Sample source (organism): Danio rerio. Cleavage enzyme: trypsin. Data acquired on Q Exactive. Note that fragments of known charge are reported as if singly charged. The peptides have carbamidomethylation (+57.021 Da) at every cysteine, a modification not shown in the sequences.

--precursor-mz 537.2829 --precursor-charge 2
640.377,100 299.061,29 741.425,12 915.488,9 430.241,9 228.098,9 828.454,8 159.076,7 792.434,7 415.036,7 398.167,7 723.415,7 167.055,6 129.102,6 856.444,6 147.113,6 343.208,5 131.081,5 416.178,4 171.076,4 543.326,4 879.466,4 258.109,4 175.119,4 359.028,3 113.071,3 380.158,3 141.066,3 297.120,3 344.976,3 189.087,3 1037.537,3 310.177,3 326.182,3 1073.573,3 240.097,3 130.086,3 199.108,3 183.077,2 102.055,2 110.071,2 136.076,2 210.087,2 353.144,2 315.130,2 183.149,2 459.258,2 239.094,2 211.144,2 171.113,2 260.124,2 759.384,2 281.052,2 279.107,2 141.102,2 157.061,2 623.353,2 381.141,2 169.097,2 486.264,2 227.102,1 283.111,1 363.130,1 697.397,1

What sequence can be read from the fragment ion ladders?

Taking the precursor at m/z 537.2829 with its charge of 2+, we get a neutral mass of 1072.551 Da.

Take water plus a proton (19.018) as the start and read the y series from the C-terminus:
y1 175.119: +156.101 = R
y3 343.208: +168.089 = tentatively A + P, order unknown
y4 430.241: +87.033 = S
y5 543.326: +113.085 = L/I
y6 640.377: +97.051 = P
y7 741.425: +101.048 = T
y8 828.454: +87.029 = S
y9 915.488: +87.034 = S
What is left from the last y ion to MH+: 158.07 = tentatively A + S, or G + T, order unknown

Putting the steps together: [158.07]SSTPLS[168.089]R. This is not a full sequence. L = Leu or Ile.

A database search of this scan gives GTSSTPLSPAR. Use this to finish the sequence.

158.07: GT, 158.069 by calculation
168.089: PA, 168.090 by calculation
Total: 1072.551 Da calculated, 1072.551 Da from the precursor.

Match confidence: 0.99
Fragment annotation:
175.12 y1
343.21 y3
430.24 y4
543.33 y5
640.38 y6
741.43 y7
828.45 y8
915.49 y9
159.08 b2
326.18 y3-NH3
623.35 y6-NH3
723.42 y7-H2O
141.07 b2-H2O
228.10 b3-H2O
315.13 b4-H2O
416.18 b5-H2O
131.08 a2
141.10 PA-CO internal
169.10 PA internal
171.08 TS-H2O internal
171.11 TP-CO internal
183.15 PL-CO internal
189.09 TS internal
199.11 TP internal
211.14 PL internal